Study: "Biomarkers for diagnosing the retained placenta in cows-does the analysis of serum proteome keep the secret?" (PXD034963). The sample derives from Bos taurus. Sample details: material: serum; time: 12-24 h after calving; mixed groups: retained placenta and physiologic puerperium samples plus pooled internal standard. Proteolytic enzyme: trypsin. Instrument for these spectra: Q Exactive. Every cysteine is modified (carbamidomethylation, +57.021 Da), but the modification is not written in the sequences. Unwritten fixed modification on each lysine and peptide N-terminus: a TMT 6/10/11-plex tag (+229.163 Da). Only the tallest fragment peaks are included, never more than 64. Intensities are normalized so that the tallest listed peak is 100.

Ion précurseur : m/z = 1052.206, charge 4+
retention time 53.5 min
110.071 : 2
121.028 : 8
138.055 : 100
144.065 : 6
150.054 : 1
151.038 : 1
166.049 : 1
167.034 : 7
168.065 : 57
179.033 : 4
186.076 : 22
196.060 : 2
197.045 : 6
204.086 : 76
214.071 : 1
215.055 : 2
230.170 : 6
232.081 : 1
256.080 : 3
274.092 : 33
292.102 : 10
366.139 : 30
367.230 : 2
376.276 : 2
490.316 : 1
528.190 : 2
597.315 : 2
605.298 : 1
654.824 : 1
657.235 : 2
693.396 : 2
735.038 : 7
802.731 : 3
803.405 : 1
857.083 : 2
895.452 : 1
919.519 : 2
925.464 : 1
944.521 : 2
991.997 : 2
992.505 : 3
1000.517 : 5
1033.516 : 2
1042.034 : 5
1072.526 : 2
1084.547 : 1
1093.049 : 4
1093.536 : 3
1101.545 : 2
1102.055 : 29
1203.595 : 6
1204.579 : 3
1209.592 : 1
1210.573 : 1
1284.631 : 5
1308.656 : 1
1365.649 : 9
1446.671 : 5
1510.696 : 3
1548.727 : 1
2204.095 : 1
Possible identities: {"HTEQAEFHVSDN[Glycan:HexNAc4Hex5NeuAc2]K picked at isotope +1": 0.90}
Modifications: an N-glycan of composition HexNAc4Hex5NeuAc2 on N12; Explained intensity: 85%; Backbone bonds with an ion: 8 of 12; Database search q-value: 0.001; Measured neutral mass: 4204.795 Da (M+1 peak); Order not shown by the fragments: T2-E3, Q4-E6, S10-D11
Peak assignments: 376.276 [y1] | 490.316 [y2] | 367.230 [b1] | 597.315 [b3] | 925.464 [b6] | 1072.526 [b7] | 1209.592 [b8] | 605.298 [b8(2+)] | 1308.656 [b9] | 654.824 [b9(2+)] | 1510.696 [b11] | 138.055 [oxonium HexNAc fragment] | 144.065 [oxonium HexNAc fragment] | 168.065 [oxonium HexNAc-2H2O] | 186.076 [oxonium HexNAc-H2O] | 204.086 [oxonium HexNAc] | 274.092 [oxonium NeuAc-H2O] | 292.102 [oxonium NeuAc] | 366.139 [oxonium HexHexNAc] | 528.190 [oxonium Hex2HexNAc] | 657.235 [oxonium HexHexNAcNeuAc] | 735.038 [Y1(3+)] | 802.731 [Y2(3+)] | 1000.517 [Y0(2+)] | 1102.055 [Y1(2+)] | 1203.595 [Y2(2+)] | 1284.631 [Y3(2+)] | 1365.649 [Y4(2+)] | 1446.671 [Y5(2+)] | 110.071 [H immonium] | 230.170 [tag ion]